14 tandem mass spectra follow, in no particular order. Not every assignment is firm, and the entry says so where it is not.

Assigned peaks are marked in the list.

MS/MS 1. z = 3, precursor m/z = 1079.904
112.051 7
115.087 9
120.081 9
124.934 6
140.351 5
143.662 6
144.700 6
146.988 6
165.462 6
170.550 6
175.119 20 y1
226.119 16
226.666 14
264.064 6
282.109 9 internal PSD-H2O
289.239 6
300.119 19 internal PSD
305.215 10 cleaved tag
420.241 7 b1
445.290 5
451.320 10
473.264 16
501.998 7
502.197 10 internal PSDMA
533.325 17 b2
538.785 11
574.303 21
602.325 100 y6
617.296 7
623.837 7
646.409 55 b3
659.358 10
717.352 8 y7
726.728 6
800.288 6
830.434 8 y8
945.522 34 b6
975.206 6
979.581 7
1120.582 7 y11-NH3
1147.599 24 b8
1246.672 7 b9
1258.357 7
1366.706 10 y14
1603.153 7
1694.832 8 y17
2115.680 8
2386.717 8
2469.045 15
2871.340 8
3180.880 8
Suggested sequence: (tmtpro)-DLLPSDMAVALLEAQAGTGHIIDPATSAR (90%)
PTMs: a TMTpro tag on the N-terminus

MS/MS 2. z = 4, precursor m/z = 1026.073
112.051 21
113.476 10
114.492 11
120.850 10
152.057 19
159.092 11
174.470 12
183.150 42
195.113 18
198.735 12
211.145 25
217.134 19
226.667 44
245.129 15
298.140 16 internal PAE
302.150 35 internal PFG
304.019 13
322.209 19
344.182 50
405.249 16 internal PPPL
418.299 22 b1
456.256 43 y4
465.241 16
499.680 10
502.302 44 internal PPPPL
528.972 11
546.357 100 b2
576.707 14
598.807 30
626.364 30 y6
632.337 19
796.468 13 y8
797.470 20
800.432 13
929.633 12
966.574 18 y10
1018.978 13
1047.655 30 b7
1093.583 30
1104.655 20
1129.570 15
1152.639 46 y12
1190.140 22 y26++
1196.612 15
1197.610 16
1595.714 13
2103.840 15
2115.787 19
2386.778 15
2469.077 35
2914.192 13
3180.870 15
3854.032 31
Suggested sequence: (tmtpro)-LQPPPPLPFGLGGFPPPPGVSPAEAAGVGEGLGLGLPSPR (60%)

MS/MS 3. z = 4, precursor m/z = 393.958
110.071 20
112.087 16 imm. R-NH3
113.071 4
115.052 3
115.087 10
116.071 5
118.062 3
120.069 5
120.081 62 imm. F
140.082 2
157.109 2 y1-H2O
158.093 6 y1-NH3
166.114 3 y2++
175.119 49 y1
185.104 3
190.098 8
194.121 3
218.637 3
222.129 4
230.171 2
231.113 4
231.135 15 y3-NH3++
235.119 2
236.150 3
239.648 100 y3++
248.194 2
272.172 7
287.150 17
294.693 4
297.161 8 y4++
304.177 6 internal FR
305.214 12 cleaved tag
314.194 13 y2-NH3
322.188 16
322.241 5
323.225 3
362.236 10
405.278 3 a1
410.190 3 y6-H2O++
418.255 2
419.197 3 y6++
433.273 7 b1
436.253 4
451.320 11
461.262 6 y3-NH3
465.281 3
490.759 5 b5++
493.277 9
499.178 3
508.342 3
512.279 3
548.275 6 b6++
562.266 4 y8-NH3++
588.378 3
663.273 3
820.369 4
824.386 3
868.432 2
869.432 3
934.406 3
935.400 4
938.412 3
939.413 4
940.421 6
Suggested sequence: (tmtpro)-QFREDDFRR (99%)
PTMs: a TMTpro tag on the N-terminus

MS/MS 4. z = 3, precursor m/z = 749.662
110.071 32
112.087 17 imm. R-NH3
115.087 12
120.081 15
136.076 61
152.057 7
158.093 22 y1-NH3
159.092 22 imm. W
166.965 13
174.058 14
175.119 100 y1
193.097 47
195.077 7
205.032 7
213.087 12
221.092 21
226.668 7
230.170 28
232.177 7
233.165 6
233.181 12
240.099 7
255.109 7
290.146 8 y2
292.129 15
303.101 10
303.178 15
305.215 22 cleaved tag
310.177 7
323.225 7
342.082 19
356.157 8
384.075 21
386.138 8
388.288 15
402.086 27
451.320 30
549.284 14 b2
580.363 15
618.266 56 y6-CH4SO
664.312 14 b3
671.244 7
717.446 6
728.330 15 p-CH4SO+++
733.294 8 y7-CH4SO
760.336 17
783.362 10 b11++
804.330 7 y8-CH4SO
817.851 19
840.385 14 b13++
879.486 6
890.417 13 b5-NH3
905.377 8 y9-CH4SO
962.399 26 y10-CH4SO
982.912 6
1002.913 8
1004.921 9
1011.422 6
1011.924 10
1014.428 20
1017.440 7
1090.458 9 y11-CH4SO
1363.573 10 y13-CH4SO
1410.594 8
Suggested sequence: (tmtpro)-EDDRSWQGTADGGM(ox)MDR (55%) / (tmtpro)-EDDRSWQGTADGGMM(ox)DR (35%)

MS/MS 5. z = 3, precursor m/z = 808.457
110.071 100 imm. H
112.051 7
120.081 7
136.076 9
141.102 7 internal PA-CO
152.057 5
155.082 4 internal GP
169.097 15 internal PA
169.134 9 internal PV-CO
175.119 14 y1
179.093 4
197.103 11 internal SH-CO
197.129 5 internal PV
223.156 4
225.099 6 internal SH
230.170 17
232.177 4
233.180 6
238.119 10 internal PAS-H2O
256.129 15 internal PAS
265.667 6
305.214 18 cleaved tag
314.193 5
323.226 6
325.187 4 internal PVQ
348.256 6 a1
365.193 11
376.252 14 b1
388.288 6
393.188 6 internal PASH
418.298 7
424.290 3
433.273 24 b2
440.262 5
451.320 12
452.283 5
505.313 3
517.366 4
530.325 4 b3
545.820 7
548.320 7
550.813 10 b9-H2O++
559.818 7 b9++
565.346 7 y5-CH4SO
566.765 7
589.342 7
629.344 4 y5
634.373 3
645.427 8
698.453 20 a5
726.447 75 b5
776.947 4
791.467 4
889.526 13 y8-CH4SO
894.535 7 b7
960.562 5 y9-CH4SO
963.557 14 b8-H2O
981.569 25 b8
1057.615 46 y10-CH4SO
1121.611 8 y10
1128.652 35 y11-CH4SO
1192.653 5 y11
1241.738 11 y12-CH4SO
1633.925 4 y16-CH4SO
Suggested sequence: (tmtpro)-AGPPVPASHIAPAPVQPPM(ox)IR (99%)
PTMs: a TMTpro tag on the N-terminus and oxidation on M19

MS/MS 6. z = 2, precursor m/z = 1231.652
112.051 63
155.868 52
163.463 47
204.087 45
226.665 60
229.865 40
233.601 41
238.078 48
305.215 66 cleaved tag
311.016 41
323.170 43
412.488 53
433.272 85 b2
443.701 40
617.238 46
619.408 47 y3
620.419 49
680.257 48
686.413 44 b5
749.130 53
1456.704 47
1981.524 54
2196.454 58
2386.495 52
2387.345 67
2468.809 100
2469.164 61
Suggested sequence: (tmtpro)-GAPGVSVDM(ox)NITYMSPAK(tmtpro) (40%) / (tmtpro)-GAPGVSVDMNITYM(ox)SPAK(tmtpro) (20%)

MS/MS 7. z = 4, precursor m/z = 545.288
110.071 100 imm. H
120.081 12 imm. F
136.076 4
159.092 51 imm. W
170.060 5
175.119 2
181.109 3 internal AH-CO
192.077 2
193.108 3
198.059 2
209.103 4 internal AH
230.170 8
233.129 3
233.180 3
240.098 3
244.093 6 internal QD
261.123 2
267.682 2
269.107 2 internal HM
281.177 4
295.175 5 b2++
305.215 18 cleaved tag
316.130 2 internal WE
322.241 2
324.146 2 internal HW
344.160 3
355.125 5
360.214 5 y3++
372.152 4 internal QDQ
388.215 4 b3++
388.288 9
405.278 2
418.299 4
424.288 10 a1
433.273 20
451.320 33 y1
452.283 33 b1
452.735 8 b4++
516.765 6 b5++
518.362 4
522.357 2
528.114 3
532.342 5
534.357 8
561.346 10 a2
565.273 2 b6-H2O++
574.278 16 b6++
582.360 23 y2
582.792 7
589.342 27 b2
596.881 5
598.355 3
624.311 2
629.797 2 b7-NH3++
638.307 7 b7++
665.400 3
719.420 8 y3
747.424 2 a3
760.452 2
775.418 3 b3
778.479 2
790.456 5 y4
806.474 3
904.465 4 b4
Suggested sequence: (tmtpro)-FHWEQDQIAHMK(tmtpro) (99%)
PTMs: a TMTpro tag on the N-terminus and a TMTpro tag on K12

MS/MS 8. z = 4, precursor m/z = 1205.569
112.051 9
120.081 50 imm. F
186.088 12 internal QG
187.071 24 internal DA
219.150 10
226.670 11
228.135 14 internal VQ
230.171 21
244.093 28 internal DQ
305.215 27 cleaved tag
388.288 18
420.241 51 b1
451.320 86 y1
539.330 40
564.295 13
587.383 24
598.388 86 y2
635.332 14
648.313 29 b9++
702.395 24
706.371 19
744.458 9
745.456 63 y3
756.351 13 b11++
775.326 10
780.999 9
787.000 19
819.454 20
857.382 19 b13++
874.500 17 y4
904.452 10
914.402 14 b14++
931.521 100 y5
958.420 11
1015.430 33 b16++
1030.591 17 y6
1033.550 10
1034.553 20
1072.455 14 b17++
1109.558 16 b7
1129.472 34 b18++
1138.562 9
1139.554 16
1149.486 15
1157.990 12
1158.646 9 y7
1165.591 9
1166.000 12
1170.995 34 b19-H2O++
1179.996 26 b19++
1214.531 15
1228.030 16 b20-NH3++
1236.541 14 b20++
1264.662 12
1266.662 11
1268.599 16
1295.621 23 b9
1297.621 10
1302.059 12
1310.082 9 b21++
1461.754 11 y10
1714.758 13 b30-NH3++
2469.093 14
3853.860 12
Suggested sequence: (tmtpro)-DYGPRTDADSESDNSDNNTIFVQGLGEGVSTDQVGEFFK(tmtpro) (99%)
PTMs: a TMTpro tag on the N-terminus and a TMTpro tag on K39

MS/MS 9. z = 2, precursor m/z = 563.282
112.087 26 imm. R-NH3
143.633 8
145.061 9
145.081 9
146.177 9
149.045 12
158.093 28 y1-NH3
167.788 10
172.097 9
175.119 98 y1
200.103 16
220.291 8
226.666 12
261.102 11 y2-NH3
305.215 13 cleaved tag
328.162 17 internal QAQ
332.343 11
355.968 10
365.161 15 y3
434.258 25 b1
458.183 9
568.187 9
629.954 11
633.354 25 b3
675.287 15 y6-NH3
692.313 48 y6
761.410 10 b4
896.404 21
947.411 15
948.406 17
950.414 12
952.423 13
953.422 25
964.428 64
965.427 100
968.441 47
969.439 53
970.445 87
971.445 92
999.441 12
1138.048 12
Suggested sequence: (tmtpro)-EQAQSCR (90%)
PTMs: a TMTpro tag on the N-terminus

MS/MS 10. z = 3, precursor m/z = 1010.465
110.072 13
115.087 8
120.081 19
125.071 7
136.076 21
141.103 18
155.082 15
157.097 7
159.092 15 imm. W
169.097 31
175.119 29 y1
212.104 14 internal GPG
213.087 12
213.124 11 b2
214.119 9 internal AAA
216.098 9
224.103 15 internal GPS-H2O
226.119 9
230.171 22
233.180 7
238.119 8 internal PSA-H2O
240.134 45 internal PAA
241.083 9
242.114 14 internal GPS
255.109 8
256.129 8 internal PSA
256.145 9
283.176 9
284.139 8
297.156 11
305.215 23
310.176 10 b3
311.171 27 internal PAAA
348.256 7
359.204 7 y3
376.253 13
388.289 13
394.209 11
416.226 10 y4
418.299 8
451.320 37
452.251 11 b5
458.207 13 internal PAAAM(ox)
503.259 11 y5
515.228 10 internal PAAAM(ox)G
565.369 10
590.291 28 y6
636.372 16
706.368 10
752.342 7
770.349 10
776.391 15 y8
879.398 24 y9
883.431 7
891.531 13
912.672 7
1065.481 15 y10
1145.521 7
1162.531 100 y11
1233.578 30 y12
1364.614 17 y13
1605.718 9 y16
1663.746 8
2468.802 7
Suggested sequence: (ac)-AVPAAAM(ox)GPSALGQSGPGSMAPWCSVSSGPSR (90%)
PTMs: acetylation on the N-terminus and oxidation on M7

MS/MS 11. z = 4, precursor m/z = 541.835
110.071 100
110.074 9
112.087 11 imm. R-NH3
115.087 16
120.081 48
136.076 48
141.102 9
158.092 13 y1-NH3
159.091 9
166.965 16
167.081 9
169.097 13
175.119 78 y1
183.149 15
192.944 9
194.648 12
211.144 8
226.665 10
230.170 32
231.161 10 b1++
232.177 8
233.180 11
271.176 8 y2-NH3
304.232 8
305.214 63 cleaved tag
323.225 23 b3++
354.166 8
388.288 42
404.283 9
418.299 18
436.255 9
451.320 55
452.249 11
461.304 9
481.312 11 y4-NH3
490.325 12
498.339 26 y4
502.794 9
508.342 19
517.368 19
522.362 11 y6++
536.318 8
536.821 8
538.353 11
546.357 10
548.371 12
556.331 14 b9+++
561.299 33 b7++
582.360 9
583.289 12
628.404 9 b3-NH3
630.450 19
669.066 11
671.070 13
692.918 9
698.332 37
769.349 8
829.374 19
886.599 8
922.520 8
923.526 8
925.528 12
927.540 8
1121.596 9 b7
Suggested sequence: (tmtpro)-RIAEMTDIK(tmtpro)PILR (90%)
PTMs: a TMTpro tag on the N-terminus and a TMTpro tag on K9

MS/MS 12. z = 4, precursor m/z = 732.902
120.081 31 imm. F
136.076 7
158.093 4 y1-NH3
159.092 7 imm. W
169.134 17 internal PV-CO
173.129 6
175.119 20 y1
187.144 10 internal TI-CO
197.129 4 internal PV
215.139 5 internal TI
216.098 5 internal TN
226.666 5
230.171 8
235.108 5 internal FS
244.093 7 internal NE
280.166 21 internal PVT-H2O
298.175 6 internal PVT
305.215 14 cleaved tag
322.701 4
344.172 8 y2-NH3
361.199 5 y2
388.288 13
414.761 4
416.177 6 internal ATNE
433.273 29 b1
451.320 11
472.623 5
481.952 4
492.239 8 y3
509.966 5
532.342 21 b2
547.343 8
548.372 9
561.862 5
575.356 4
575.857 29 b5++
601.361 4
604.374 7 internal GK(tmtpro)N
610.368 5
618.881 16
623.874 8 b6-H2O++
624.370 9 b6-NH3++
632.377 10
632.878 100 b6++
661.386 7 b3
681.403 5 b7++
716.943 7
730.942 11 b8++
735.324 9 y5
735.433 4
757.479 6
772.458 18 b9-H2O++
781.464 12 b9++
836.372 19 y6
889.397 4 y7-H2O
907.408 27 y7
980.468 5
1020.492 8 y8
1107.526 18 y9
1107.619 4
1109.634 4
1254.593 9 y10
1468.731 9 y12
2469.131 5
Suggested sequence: (tmtpro)-QVEGK(tmtpro)NPVTIFSLATNEMWR (99%)
PTMs: a TMTpro tag on the N-terminus and a TMTpro tag on K5

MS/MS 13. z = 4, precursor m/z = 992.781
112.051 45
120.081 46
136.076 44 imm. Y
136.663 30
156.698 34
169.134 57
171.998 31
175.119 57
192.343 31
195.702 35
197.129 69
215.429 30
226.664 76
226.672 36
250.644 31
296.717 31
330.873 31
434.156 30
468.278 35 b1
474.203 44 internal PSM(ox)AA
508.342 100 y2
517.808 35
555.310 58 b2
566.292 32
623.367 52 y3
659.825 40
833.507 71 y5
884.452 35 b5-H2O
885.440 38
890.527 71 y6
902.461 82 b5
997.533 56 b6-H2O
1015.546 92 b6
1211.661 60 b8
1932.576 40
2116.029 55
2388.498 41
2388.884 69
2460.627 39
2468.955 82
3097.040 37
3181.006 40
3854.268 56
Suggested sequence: (tmtpro)-YSPYSIPVPVPDGSSLLTTALPSM(ox)AAAAGPLDGK(tmtpro) (90%)
PTMs: a TMTpro tag on the N-terminus, oxidation on M24 and a TMTpro tag on K34

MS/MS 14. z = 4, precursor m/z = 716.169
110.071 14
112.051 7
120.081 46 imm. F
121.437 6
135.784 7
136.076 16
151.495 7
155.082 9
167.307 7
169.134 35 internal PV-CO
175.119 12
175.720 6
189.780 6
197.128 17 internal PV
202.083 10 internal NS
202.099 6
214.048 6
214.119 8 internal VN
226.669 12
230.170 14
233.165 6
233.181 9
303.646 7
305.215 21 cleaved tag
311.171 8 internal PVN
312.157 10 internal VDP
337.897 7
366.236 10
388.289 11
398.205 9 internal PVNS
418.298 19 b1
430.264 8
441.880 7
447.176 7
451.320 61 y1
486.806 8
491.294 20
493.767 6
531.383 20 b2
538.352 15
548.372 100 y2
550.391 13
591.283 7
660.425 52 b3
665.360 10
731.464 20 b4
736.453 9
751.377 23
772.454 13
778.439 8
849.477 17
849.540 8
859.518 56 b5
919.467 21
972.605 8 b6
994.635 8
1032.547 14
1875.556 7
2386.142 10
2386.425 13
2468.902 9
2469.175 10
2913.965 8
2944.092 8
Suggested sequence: (tmtpro)-LLEAQIASGGVVDPVNSVFLPK(tmtpro) (90%)
PTMs: a TMTpro tag on the N-terminus and a TMTpro tag on K22

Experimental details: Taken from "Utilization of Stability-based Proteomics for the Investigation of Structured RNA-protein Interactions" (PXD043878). Source species: Homo sapiens. Sample details: strain: LNCaP; material: nuclear lysate. Protease used: trypsin. The peptide ions were fragmented by HCD; the mass spectrometer was Orbitrap Exploris 480.